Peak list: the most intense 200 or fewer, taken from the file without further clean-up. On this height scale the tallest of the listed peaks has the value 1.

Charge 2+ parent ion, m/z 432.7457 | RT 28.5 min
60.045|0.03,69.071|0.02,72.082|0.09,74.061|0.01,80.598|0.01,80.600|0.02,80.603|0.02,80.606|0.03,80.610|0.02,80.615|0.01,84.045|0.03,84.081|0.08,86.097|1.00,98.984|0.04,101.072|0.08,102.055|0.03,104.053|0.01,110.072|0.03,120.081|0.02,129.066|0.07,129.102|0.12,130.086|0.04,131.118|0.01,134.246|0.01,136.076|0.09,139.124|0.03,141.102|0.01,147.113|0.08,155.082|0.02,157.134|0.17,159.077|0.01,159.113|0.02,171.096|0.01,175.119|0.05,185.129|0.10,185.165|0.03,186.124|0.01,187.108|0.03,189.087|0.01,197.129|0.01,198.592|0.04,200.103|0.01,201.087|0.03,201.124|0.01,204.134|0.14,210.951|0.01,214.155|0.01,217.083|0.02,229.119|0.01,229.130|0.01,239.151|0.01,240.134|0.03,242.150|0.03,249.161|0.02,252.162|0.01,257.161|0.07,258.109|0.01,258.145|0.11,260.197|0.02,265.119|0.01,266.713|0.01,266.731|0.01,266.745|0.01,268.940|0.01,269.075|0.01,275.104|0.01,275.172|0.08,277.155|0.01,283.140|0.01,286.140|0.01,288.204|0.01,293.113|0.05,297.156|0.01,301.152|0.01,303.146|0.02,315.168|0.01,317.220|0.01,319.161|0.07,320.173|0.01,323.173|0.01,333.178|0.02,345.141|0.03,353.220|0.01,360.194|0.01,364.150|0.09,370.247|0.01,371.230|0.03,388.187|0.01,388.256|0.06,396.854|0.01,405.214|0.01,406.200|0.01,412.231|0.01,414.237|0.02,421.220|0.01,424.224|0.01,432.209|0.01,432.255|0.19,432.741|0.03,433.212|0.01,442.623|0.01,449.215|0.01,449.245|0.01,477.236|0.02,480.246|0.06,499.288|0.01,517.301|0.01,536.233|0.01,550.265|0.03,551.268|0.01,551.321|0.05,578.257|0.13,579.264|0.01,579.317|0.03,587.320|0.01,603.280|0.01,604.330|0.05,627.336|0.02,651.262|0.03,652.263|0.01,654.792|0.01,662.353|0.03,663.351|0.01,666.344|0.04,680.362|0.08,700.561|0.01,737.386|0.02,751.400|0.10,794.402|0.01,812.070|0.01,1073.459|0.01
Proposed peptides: {"LAEYIQK": "firm"}
PTMs: none; Molecular formula: C40H65N9O12; Calculated mass: 863.4753 Da; Intensity explained: 58%; Bonds covered: 6 of 6; Observed mass: 863.477 Da; Order taken from the database: none
Fragment ions:
84.045 E-18 immonium
84.081 K-17 immonium
86.097 L/I immonium
101.072 Q immonium
102.055 E immonium
129.102 y1-18
130.086 y1-17
136.076 Y immonium
147.113 y1
157.134 a2
185.129 b2
201.087 int AE
214.155 int IQ-28
242.150 int IQ
249.161 int YI-28
257.161 y2-18
258.145 y2-17
265.119 int EY-28
275.104 int EY-18
275.172 y2
277.155 int YI
293.113 int EY
364.150 int AEY
370.247 y3-18
371.230 y3-17
388.187 int EYI-18
388.256 y3
405.214 int YIQ
406.200 int EYI
477.236 b4
551.321 y4
662.353 y5-18
663.351 y5-18 iso1
680.362 y5
751.400 y6
Likely also present: AGASVFEGK, 2+, precursor 433.22. Ions: b2 129.066, b3 200.103, y2 204.134, y3 333.178, y4 480.246, y5 579.317, y6 666.344, y7 737.386, y8 794.402

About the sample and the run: The proteins were cleaved with trypsin. Instrument | Q Exactive.